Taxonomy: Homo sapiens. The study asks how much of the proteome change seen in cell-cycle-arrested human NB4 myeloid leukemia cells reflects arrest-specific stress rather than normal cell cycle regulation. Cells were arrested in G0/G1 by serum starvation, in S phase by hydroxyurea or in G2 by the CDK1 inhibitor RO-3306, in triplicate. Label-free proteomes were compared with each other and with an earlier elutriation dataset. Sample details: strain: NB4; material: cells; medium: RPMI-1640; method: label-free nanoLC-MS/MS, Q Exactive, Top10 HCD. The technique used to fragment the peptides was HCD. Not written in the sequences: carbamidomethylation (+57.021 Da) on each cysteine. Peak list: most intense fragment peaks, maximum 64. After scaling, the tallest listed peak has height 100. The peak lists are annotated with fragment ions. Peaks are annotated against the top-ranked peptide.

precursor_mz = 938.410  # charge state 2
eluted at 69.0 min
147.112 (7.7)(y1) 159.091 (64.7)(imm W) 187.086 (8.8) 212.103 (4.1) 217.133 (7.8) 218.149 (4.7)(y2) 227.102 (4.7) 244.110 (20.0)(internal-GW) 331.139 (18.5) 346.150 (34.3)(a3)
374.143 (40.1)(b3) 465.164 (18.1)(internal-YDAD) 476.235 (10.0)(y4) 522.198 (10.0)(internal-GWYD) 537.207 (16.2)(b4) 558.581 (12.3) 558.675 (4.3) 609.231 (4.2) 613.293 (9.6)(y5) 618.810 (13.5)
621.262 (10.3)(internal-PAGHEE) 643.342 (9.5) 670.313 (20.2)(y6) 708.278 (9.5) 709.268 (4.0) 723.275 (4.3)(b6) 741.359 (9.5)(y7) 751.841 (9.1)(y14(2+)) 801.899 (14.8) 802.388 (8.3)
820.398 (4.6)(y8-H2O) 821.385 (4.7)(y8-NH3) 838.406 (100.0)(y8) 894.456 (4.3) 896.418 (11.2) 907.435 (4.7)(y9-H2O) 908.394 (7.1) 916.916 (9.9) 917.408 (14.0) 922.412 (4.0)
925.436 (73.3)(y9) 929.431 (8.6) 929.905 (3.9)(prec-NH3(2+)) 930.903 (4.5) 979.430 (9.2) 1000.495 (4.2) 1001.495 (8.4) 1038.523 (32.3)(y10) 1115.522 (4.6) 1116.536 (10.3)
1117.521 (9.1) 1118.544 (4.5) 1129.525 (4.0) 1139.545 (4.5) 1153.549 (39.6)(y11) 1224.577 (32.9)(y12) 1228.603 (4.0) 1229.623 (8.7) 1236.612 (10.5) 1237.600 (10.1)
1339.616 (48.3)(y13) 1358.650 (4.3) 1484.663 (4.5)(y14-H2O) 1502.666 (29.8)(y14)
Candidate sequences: {"[Carbamyl]-SGWYDADLSPAGHEEAK": "99%"}
Formula: C81H114N22O30 | Theoretical neutral mass: 1874.8071 Da | Matched intensity: 70% | Bond coverage: 13 of 16 | Observed mass: 1874.805 Da